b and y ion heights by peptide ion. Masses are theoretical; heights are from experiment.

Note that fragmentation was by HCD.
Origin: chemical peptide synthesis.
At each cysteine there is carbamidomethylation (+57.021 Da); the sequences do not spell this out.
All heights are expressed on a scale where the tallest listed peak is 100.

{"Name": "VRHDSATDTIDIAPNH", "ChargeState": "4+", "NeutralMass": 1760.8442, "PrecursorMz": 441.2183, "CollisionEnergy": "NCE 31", "MZ": [156.077, 184.090, 219.608, 254.635, 256.177, 270.120, 276.150, 298.151, 328.490, 333.670, 367.172, 384.193, 393.236, 438.210, 441.707, 492.231, 508.263, 548.773, 551.294, 595.295, 606.286, 666.332, 767.379, 882.406, 983.454, 1211.565], "ab": [50, 4, 3, 4, 5, 16, 2, 15, 3, 17, 85, 17, 4, 49, 100, 61, 11, 3, 9, 7, 32, 38, 7, 17, 6, 4], "assignment": ["y1+", "y3++", "y4++", "b4++", "b2+", "y2+", "y5++", "b5++", "b9+++", "b6++", "y3+", "b7++", "b3+", "y4+", "b8++", "b9++", "b4+", "b10++", "y5+", "b5+", "b11++", "b6+", "b7+", "b8+", "b9+", "b11+"]}

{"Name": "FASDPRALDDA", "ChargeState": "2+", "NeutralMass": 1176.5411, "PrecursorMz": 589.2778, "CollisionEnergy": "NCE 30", "MZ": [205.082, 219.113, 306.145, 379.196, 421.172, 757.384, 858.447, 872.411, 959.443, 973.474, 1030.480], "ab": [7, 34, 4, 3, 5, 100, 3, 4, 31, 5, 11], "assignment": ["y2+", "b2+", "b3+", "y7++", "b4+", "y7+", "b8+", "y8+", "y9+", "b9+", "y10+"]}

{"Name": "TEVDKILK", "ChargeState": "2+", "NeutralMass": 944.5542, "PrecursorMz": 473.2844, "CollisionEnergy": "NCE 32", "MZ": [147.113, 231.098, 260.197, 330.166, 358.239, 373.281, 422.761, 445.193, 501.376, 573.288, 616.403, 686.372, 715.471, 799.456, 844.514], "ab": [27, 80, 17, 4, 7, 14, 8, 5, 20, 5, 38, 14, 100, 6, 17], "assignment": ["y1+", "b2+", "y2+", "b3+", "y6++", "y3+", "y7++", "b4+", "y4+", "b5+", "y5+", "b6+", "y6+", "b7+", "y7+"]}

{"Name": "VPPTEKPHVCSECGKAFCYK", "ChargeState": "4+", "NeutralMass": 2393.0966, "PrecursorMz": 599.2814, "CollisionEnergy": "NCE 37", "MZ": [147.113, 197.128, 310.176, 443.743, 470.207, 593.284, 617.275, 688.312, 700.982, 705.286, 733.332, 754.820, 816.407, 823.350, 871.876, 873.429, 935.923, 1050.969, 1409.565, 1508.633], "ab": [100, 43, 39, 17, 14, 16, 33, 50, 15, 30, 47, 18, 24, 16, 77, 19, 11, 19, 17, 12], "assignment": ["y1+", "b2+", "y2+", "b8++", "y3+", "b16+++", "y4+", "y5+", "y17+++", "y11++", "y18+++", "y12++", "y6+", "y13++", "y14++", "y7+", "y15++", "y17++", "y11+", "y12+"]}

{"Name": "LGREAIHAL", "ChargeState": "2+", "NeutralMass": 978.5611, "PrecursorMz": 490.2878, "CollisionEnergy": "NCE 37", "MZ": [132.102, 203.139, 327.214, 340.198, 389.222, 424.741, 433.746, 456.257, 527.294, 640.378, 777.437, 866.484], "ab": [8, 7, 3, 7, 25, 4, 6, 4, 30, 100, 7, 2], "assignment": ["y1+", "y2+", "b3+", "y3+", "b7++", "b8++", "y8++", "b4+", "b5+", "b6+", "b7+", "y8+"]}

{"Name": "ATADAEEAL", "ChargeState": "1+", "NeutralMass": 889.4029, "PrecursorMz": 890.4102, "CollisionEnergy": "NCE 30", "MZ": [132.102, 173.092, 203.139, 244.129, 359.156, 430.193, 559.236, 688.278], "ab": [16, 69, 18, 24, 100, 65, 79, 57], "assignment": ["y1+", "b2+", "y2+", "b3+", "b4+", "b5+", "b6+", "b7+"]}

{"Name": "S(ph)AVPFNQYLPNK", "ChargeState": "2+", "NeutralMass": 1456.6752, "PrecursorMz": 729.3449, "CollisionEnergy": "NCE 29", "MZ": [147.113, 239.043, 261.156, 338.111, 358.208, 471.293, 560.793, 610.327, 634.356, 762.414, 876.457, 1023.526, 1120.579], "ab": [3, 8, 3, 52, 41, 7, 99, 5, 5, 4, 15, 7, 100], "assignment": ["y1+", "b2+", "y2+", "b3+", "y3+", "y4+", "y9++", "y10++", "y5+", "y6+", "y7+", "y8+", "y9+"]}

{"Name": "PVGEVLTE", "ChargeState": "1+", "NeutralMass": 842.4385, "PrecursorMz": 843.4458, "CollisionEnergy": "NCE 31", "MZ": [197.128, 249.108, 254.150, 362.192, 383.193, 482.261, 595.345], "ab": [27, 7, 18, 6, 100, 70, 34], "assignment": ["b2+", "y2+", "b3+", "y3+", "b4+", "b5+", "b6+"]}

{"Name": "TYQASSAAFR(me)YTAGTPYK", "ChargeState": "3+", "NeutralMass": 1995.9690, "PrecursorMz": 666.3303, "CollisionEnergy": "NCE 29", "MZ": [147.113, 265.118, 310.176, 393.177, 407.229, 464.214, 508.277, 535.785, 565.298, 609.319, 636.335, 644.838, 680.356, 723.872, 745.357, 767.388, 802.907, 866.936, 900.446, 948.468], "ab": [4, 19, 1, 9, 20, 3, 1, 1, 3, 5, 3, 10, 10, 17, 1, 46, 89, 100, 1, 3], "assignment": ["y1+", "b2+", "y2+", "b3+", "y3+", "b4+", "y4+", "y9++", "y5+", "y10++", "y6+", "y11++", "y12++", "y13++", "b14++", "y14++", "y15++", "y16++", "y8+", "y17++"]}

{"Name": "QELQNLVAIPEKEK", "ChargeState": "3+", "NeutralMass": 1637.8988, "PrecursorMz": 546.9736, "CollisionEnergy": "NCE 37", "MZ": [147.113, 258.108, 276.155, 315.676, 371.193, 372.219, 404.250, 499.251, 533.293, 613.294, 630.346, 726.378, 743.430, 814.467, 825.446, 913.535], "ab": [3, 5, 6, 15, 7, 1, 17, 6, 6, 23, 100, 8, 10, 24, 1, 9], "assignment": ["y1+", "b2+", "y2+", "y5++", "b3+", "y6++", "y3+", "b4+", "y4+", "b5+", "y5+", "b6+", "y6+", "y7+", "b7+", "y8+"]}